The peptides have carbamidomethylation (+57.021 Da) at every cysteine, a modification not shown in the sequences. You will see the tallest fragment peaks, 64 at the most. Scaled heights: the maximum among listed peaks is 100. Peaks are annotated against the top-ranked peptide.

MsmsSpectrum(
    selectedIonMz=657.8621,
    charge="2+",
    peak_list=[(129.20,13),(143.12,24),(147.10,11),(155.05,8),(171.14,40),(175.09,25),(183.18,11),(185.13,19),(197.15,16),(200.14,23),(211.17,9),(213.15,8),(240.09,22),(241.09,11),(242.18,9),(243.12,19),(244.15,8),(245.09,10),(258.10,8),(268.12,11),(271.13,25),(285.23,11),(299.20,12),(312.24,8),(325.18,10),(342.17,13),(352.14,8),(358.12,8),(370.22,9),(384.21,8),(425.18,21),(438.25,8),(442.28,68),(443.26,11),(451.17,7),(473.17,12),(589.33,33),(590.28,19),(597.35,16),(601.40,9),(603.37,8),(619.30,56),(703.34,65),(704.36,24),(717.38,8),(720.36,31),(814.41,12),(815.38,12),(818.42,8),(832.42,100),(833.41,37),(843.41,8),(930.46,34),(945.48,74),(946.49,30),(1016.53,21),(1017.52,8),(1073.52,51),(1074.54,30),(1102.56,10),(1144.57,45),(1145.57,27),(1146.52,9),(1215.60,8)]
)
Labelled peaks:
175.09  y(1)
442.28  y(4)
589.33  y(5)
703.34  y(6)
832.42  y(7)
945.48  y(8)
473.17  y(8)++
1016.53  y(9)
1073.52  y(10)
1144.57  y(11)
1215.60  y(12)
171.14  b(2)
299.20  b(4)
370.22  b(5)
425.18  y(4)-NH3
814.41  y(7)-H2O
815.38  y(7)-NH3
352.14  b(5)-H2O
143.12  a(2)
271.13  a(4)
342.17  a(5)
443.26  y(4) 13C
704.36  y(6) 13C
833.41  y(7) 13C
946.49  y(8) 13C
1017.52  y(9) 13C
1074.54  y(10) 13C
1145.57  y(11) 13C
Match: VAAGALENFPVAR
Match probability: 99%
Runners-up: none in contention
Mods: none
Cleavages seen: 10 of 12
Protein: RNA methyltransferase, TrmH family, group 3 (Tery_2313, Q112N7)
Residues: 180-192
Organism: Trichodesmium erythraeum
Residues whose order the peaks leave open: P10-A12

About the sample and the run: The sample comes from Trichodesmium erythraeum IMS101. The sample: strain: IMS101. Peptides were produced with trypsin as the protease. Recorded on Orbitrap Fusion. Fragment masses are of low resolution, good to about 0.5 m/z.